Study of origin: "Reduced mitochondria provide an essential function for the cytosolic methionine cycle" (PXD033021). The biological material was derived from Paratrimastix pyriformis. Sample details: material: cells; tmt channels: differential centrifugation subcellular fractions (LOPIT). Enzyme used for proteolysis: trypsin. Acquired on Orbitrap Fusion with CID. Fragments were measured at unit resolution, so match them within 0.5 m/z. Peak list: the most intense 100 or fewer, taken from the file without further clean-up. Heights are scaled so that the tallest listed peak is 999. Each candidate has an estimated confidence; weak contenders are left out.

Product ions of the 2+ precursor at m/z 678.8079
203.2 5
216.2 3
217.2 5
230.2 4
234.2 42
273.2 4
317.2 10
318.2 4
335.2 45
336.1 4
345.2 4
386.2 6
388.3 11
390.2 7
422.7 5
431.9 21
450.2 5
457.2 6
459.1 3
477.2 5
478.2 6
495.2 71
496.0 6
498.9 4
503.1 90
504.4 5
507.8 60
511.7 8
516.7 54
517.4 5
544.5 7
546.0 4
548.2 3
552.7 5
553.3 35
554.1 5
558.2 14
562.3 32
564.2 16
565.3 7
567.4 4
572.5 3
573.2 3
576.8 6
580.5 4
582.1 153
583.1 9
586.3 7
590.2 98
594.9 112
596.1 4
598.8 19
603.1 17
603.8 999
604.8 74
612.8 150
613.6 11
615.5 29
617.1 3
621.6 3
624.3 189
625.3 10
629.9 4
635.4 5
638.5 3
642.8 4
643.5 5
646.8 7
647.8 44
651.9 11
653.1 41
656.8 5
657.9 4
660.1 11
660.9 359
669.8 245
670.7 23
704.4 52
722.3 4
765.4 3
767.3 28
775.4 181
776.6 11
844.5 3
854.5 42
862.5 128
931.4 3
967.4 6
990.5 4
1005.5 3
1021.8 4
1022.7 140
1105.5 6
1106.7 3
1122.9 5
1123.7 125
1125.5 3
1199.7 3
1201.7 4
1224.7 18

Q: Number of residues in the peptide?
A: The peptide is 10 residues long.

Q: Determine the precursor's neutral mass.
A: Multiplying (m/z − 1.00728) by 2 gives a neutral mass of 1355.601 Da.

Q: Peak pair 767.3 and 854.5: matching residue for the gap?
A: Gap: 87.2 | Match: serine (S) | Residue mass: 87.0

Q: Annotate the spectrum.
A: y_2+ at 234.2; y_3+ at 335.2; y_4+ at 495.2; y_5+ at 582.1; y_6+ at 653.1; y_7+ at 767.3; y_8+ at 854.5; b_2+ at 503.1; b_3+ at 590.2; b_4+ at 704.4; b_5+ at 775.4; b_6+ at 862.5; b_7+ at 1022.7; b_8+ at 1123.7; a_3+ at 562.3; parent-H2O++ at 669.8; y_4+ isotope at 496.0; y_5+ isotope at 583.1

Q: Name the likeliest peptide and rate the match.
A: (tmt)-C(cam)ISNASC(cam)TTN
Probability correct: 0.99

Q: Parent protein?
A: Glyceraldehyde-3-phosphate dehydrogenase (GAPDH3, A0SNX1), residues 161 to 170.